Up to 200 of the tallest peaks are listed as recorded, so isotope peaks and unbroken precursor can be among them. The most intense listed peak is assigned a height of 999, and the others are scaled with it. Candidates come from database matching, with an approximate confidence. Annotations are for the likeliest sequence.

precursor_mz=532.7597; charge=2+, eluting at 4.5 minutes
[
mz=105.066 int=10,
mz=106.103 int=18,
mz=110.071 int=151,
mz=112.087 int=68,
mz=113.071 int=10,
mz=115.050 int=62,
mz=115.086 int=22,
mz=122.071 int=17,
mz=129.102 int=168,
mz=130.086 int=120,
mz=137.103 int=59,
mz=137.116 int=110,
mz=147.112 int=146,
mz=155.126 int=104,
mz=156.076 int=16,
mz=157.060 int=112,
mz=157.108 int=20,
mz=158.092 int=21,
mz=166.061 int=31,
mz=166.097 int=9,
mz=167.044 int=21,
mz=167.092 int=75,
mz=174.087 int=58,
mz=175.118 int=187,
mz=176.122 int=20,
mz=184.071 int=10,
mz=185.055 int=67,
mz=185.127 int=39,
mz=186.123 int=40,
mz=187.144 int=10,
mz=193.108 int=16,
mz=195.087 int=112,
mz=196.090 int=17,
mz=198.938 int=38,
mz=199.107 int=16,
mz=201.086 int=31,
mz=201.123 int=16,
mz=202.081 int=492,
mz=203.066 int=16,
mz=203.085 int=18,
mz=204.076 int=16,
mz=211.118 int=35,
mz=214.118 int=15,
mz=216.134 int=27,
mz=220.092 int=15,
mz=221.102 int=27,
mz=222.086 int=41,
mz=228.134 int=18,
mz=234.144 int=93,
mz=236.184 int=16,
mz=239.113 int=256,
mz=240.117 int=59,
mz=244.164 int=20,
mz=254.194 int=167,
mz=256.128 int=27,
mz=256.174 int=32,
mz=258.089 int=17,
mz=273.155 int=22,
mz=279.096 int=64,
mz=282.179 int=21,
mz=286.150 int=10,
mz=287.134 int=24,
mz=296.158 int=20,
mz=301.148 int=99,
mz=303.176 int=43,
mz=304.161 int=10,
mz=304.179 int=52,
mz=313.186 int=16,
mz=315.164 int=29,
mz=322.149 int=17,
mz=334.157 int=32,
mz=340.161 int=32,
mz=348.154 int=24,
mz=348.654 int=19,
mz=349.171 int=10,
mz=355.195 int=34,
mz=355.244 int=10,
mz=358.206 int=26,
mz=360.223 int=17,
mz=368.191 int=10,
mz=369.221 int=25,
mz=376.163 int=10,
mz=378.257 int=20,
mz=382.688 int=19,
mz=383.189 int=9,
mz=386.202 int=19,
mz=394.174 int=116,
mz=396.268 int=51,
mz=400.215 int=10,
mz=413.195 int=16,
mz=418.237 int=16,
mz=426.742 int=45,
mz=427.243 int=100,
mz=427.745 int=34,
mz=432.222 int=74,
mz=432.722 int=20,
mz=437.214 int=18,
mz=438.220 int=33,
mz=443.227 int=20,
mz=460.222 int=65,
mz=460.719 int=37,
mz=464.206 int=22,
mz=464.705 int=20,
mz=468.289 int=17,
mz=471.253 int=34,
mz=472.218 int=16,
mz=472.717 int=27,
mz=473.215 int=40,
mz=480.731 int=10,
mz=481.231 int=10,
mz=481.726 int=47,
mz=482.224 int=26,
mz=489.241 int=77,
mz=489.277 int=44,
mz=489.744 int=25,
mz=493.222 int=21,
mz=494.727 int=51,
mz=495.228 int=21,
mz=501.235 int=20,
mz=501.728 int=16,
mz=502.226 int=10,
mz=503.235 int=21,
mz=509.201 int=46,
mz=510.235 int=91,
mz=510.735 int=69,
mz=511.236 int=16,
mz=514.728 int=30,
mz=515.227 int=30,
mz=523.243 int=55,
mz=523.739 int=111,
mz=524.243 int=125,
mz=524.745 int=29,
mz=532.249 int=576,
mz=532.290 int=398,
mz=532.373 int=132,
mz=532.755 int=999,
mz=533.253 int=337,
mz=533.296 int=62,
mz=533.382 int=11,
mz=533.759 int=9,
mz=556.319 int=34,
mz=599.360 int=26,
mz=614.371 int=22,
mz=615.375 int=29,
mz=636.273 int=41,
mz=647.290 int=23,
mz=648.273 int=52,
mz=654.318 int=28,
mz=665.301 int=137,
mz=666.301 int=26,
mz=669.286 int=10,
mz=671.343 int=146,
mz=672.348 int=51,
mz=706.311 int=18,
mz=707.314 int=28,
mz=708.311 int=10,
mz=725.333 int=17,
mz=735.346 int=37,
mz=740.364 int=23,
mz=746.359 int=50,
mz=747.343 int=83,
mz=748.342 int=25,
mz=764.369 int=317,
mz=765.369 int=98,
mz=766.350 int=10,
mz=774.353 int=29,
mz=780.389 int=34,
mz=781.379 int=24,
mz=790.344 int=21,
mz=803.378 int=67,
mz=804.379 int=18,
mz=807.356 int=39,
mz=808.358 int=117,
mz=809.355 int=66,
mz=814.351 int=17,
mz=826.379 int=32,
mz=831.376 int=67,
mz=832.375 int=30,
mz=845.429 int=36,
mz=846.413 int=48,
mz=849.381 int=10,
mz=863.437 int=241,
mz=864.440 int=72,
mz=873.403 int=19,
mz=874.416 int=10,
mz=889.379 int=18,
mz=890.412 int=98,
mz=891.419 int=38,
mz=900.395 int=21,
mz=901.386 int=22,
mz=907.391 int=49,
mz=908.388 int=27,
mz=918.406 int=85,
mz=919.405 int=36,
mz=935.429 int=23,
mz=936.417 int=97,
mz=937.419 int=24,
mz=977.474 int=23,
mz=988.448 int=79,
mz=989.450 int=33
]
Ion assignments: y1 +K at 147.112, y2 +S at 234.144, y3 +C[Carbamidomethyl] at 394.174, y4 +D at 509.201, y5 +R at 665.301, y6 +V at 764.369, y6^2 at 382.688, y7 +V at 863.437, y7^2 at 432.222, y8 +N at 977.474, y8^2 at 489.241, b2 +SN at 202.081, b3 +V at 301.148, b4 +V at 400.215, b5 +R at 556.319, b6 +D at 671.343, b7 +C[Carbamidomethyl] at 831.376, b8 +S at 918.406, y1-H2O at 129.102, y1-NH3 at 130.086, y2-H2O at 216.134, y3-H2O at 376.163, y5-H2O at 647.290, y5-NH3 at 648.273, y6-H2O at 746.359, y6-NH3 at 747.343, y7-H2O at 845.429, y7-NH3 at 846.413, y8-NH3^2 at 480.731, b2-H2O at 184.071, b2-NH3 at 185.055, b6-NH3 at 654.318, b7-NH3 at 814.351, b8-H2O at 900.395, b8-NH3 at 901.386, a2 at 174.087, a3 at 273.155, a7 at 803.378, a8 at 890.412, prec-NH3^2 at 524.243, prec^2 at 532.755, int NV-CO at 186.123, int NV at 214.118, int VR at 256.174, int NVV at 313.186, int VVR at 355.244, Imm-R-NH3 at 112.087, b2 M+1 at 203.085, y6^2 M+1 at 383.189, y7^2 M+1 at 432.722, y8-NH3^2 M+1 at 481.231, y8^2 M+1 at 489.744, prec-NH3^2 M+1 at 524.745, prec^2 M+1 at 533.253, prec^2 M+2 at 533.759, y5 M+1 at 666.301, b6 M+1 at 672.348, y6-NH3 M+1 at 748.342, y6 M+1 at 765.369, a7 M+1 at 804.379, b7 M+1 at 832.375, y7 M+1 at 864.440, a8 M+1 at 891.419, b8 M+1 at 919.405
ID: SNVVRDC[Carbamidomethyl]SK
Probability: 99%
Modifications: carbamidomethylation on C7
Chemical formula: C41H73N15O16S
Mass error: -3.0 ppm
Organism: Homo sapiens
Observed mass: 1063.505 Da
Order taken from the database: none

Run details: The sample under study is from Homo sapiens. Sample details: strain: HEK293; material: cells; extract: total proteome; method: SILAC labelling; fraction: 10. The protease used was trypsin. Spectra were acquired by HCD fragmentation.